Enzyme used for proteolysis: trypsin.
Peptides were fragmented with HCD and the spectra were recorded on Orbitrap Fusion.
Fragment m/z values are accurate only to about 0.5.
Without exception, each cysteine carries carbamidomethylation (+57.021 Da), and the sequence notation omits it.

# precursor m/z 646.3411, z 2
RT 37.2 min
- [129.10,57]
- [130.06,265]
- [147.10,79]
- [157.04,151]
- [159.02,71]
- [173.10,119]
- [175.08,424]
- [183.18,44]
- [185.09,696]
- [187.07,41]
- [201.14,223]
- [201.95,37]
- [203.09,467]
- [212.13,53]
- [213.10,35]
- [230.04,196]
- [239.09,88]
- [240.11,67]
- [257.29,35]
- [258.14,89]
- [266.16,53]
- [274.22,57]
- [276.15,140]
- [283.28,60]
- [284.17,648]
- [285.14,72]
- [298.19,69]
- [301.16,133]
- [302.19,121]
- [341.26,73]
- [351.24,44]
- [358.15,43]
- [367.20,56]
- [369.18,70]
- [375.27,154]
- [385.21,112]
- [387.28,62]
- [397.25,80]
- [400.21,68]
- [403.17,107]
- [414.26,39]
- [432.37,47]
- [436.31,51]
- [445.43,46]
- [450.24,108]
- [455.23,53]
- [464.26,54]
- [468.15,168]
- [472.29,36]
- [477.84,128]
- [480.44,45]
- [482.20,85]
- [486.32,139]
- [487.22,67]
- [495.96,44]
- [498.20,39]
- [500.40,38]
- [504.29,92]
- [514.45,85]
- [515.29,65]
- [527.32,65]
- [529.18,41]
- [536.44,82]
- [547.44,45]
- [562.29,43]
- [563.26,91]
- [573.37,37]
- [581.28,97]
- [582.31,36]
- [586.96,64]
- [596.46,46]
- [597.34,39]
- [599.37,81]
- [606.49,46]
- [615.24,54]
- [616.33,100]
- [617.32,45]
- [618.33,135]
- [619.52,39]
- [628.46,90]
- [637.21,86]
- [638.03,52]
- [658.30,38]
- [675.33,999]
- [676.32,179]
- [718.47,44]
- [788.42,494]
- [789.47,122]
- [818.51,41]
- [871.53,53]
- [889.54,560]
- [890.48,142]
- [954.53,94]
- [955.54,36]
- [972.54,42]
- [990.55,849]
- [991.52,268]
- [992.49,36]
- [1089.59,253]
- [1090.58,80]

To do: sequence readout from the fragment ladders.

The precursor m/z of 646.3411 at charge 2+ translates to a neutral mass of 1290.668 Da.

Beginning at water plus a proton (19.018), read the y ions from the C-terminus:
y1 147.10: +128.08 = K/Q
y2 276.15: +129.05 = E
y3 375.27: +99.12 = V
y5 618.33: +243.06 = a gap, perhaps D + K/Q, or E + N, or G + W, or R + S
y6 675.33: +57.00 = G
y7 788.42: +113.09 = L/I
y8 889.54: +101.12 = T
y9 990.55: +101.01 = T
y10 1089.59: +99.04 = V
What remains between the final y ion and the whole peptide (MH+)? 202.08 = a gap, perhaps A + M, or D + S, or T + T

Take a proton (1.007) as the start and read the b series from the N-terminus:
b2 203.09: +202.08 = a gap, perhaps A + M, or D + S, or T + T
b3 302.19: +99.10 = V
b4 403.17: +100.98 = T

What the steps support is [202.08]VTTLG[243.06]VE(K/Q); they leave the rest open. Leu and Ile weigh the same, so both are written L.

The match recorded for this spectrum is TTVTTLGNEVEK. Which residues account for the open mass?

202.08 = TT (calculated 202.095)
243.06 = NE (calculated 243.086)
Calculated mass 1290.667 Da; observed 1290.668 Da.

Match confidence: 99%
Peaks accounted for: y6 = 675.33, y9 = 990.55, b2-18 = 185.09, b3-18 = 284.17, y8 = 889.54, y7 = 788.42, b2 = 203.09, a2 = 175.08, y9 13C = 991.52, y1-17 = 130.06, y10 = 1089.59, y6 13C = 676.32, y3 = 375.27, y8 13C = 890.48, y2 = 276.15, b5-18 or y4-18 = 486.32, y5 = 618.33, y7 13C = 789.47, b3 = 302.19, b4-18 = 385.21, b4 = 403.17, y4 or b5 = 504.29, y2-18 = 258.14, precursor-18^2 = 637.21, y10-18^2 = 536.44, b6-18 = 599.37, y10 13C = 1090.58, y1 = 147.10, a3 = 274.22, y1-18 = 129.10, y8-18 = 871.53, y9-18 = 972.54, y5 13C = 619.52, y6-17 = 658.30